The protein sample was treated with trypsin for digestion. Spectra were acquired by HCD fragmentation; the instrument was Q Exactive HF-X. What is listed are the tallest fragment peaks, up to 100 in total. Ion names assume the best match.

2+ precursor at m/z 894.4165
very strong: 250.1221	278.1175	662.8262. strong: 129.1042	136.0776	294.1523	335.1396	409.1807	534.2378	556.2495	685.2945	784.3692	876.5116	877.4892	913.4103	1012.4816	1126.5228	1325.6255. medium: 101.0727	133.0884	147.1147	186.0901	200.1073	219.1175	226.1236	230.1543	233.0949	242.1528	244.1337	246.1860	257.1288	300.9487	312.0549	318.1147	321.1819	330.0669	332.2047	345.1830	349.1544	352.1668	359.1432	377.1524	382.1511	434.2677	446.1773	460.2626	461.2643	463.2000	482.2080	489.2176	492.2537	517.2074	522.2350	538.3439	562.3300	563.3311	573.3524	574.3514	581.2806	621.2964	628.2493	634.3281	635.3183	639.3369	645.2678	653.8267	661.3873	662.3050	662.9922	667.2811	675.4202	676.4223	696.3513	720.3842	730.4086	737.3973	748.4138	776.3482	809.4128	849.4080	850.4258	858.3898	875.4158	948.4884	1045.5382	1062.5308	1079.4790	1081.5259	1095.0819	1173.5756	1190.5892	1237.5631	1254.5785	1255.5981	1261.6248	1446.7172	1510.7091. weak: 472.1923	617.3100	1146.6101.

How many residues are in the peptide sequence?
Its length is 15 residues.

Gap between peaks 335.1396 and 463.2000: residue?
The gap equals 128.0604 and corresponds to glutamine (Q), which has a residue mass of 128.0586.

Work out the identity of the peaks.
imm(Q) at 101.07 | y1-H2O at 129.10 | imm(Y) at 136.08 | y1 at 147.11 | int(GQ) at 186.09 | int(QA) at 200.11 | y2-CH4SO at 230.15 | a2 at 250.12 | int(GQA) at 257.13 | b2 at 278.12 | y2 at 294.15 | b3-NH3 at 318.11 | b3 at 335.14 | y3-CH4SO at 345.18 | int(YGQ) at 349.15 | y3 at 409.18 | b4-NH3 at 446.18 | b4 at 463.20 | y4-CH4SO at 492.25 | b5-NH3 at 517.21 | b5 at 534.24 | y4 at 556.25 | y5-CH4SO at 621.30 | b6-NH3 at 645.27 | b6 at 662.31 | y5-H2O at 667.28 | y5 at 685.29 | b7 at 776.35 | y6 at 784.37 | y7-CH4SO at 849.41 | b8-NH3 at 858.39 | b8 at 875.42 | y7 at 913.41 | y8 at 1012.48 | y9-CH4SO at 1062.53 | y9 at 1126.52 | y10-CH4SO at 1190.59 | y10-NH3 at 1237.56 | y10 at 1254.58 | y11-CH4SO at 1261.62 | y11 at 1325.63 | y13 at 1510.71

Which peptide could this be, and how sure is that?
* NYGQAQNVEVEFDM[Oxidation]K - 0.99

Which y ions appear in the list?
y1, y2, y3, y4, y5, y6, y7, y8, y9, y10, y11 and y13.

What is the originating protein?
Transcription termination/antitermination protein NusA (nusA, A0AAW8R895, Carnobacterium divergens), residues 38 to 52.

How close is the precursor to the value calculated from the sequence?
Calc. m/z 894.3989, error +19.7 ppm.